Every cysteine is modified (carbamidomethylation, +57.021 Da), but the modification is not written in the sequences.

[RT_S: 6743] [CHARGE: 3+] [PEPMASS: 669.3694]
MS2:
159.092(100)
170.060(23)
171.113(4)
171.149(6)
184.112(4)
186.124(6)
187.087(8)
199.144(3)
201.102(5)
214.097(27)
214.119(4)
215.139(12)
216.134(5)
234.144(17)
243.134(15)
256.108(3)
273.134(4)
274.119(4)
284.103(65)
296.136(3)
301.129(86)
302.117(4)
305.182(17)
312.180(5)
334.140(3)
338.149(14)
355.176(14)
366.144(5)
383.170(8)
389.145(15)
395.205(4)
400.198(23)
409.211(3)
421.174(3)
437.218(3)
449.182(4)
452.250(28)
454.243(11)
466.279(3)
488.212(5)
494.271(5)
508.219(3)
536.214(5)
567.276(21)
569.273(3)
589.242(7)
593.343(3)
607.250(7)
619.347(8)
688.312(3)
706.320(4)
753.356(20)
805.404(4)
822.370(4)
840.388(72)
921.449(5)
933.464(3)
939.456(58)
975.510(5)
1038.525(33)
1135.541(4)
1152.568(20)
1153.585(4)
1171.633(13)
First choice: IEVVASHVPVGLGEPLFDK [90%]
Molecular formula: C93H148N22O27
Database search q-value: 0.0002
Protein: Chorismate synthase (aroC, Q1LPA2)
Measured neutral mass: 2005.086 Da
Order not fixed by the main ion series: I1-E2, V3-V8, P9-V10, G11-L12, G13-E14, P15-L16, F17-K19
Peak assignments:
409.211,y3 +FDK
619.347,y5 +PL
805.404,y7 +GE
975.510,y9 +GL
1171.633,y11 +PV
243.134,b2 +IE
215.139,a2

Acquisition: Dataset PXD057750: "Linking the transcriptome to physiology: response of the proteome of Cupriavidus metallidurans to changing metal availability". In terms of species, the sample is from Cupriavidus metallidurans CH34. The sample: medium: Tris-buffered mineral salt medium with sodium gluconate. Cleavage enzyme: trypsin. MS2 spectra: HCD, acquired on Orbitrap Exploris 480.